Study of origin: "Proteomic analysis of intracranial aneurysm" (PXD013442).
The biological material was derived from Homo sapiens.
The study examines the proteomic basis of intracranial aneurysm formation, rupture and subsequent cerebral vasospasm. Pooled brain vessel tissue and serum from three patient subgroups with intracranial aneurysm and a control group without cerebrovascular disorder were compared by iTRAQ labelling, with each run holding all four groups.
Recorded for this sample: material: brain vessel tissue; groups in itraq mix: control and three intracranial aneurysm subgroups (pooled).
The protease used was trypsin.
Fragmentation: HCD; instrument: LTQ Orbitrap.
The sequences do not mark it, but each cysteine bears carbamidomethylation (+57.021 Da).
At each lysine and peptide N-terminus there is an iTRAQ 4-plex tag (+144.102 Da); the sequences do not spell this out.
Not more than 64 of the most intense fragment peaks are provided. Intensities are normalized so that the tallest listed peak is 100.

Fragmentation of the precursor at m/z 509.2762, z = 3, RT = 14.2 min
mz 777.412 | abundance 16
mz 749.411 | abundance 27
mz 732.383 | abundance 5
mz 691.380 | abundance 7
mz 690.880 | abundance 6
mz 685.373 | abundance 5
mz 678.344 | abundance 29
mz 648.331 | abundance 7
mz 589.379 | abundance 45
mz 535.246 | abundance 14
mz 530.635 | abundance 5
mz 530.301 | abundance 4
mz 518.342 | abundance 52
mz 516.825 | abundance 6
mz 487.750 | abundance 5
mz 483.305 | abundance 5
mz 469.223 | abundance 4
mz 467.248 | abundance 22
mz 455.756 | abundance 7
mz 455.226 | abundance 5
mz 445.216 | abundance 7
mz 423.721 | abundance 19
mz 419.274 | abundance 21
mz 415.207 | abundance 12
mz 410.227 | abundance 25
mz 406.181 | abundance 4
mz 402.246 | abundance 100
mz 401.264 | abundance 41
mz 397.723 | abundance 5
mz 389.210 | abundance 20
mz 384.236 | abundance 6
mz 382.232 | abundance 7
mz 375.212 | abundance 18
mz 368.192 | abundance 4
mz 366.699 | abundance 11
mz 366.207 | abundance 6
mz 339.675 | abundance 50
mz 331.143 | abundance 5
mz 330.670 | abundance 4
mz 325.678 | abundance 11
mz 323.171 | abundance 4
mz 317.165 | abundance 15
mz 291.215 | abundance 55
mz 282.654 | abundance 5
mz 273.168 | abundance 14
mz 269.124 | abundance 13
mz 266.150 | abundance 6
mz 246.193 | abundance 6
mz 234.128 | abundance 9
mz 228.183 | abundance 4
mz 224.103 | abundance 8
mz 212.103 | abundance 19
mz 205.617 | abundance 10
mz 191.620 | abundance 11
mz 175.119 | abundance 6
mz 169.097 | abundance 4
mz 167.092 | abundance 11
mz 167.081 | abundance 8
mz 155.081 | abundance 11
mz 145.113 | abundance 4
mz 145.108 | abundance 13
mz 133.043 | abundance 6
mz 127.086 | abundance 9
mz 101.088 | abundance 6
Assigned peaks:
ion	m/z
y1+	291.215
y2+	419.274
y3+	518.342
y4+	589.379
y5+	749.411
y5++	375.212
b1+	273.168
b2+	410.227
b2++	205.617
b3+	467.248
b3++	234.128
b4++	282.654
b5+	678.344
b5++	339.675
b6+	777.412
b6++	389.210
b7++	469.223
y2-H2O+	401.264
y2-NH3+	402.246
y5-NH3+	732.383
y5-NH3++	366.699
b5-H2O++	330.670
a2+	382.232
int(GP-CO)	127.086
int(GP)	155.081
int(PN)	212.103
int(GPN)	269.124
int(VCA)	331.143
int(GPNV)	368.192
int(HGPN)	406.181
immonium C(cam)	133.043
intact tag	145.108
Peptide: QHGPNVCAVQK
Assignment confidence: 99%
Molecular formula: C59[13C]6H108N20[15N]2O18S | Calculated mass: 1524.8075 Da | Intensity explained: 74% | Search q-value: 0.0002 | Precursor neutral mass: 1524.807 Da | Order not fixed by the main ion series: none